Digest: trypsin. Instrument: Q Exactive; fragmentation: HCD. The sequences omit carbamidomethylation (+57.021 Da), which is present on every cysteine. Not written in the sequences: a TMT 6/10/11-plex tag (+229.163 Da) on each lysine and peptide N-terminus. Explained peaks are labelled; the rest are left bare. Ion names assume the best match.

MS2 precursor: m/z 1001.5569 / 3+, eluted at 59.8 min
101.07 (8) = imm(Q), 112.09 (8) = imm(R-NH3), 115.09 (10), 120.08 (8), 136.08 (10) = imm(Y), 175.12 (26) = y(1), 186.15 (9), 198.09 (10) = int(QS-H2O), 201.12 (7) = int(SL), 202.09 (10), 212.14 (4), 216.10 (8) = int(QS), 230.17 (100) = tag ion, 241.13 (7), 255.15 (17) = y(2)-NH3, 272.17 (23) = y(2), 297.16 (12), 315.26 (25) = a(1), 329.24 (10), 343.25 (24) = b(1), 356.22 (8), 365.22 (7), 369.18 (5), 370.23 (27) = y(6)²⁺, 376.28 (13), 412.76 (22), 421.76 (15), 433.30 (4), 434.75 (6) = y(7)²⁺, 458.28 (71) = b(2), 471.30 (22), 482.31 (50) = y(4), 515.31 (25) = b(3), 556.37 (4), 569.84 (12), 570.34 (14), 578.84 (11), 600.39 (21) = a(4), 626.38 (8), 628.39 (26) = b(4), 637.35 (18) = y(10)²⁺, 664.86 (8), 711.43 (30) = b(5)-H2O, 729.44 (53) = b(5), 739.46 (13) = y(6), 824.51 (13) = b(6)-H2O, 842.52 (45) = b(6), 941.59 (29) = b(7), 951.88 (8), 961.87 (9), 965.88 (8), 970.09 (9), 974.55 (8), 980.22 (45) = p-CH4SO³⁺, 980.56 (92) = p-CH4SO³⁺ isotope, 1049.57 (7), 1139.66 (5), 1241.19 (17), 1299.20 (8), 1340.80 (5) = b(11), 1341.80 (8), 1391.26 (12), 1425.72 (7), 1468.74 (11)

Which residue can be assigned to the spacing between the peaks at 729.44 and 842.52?
Here the gap is 113.08, a match for leucine or isoleucine (L/I) with its residue mass of 113.08.

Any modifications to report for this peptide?
Yes: oxidation on M13.

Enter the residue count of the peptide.
Length: 24 residues.

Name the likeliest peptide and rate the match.
IDGITIVQSLAIM[Oxidation]EYLEETRPIPR
Conf.: 0.99
Close rivals: none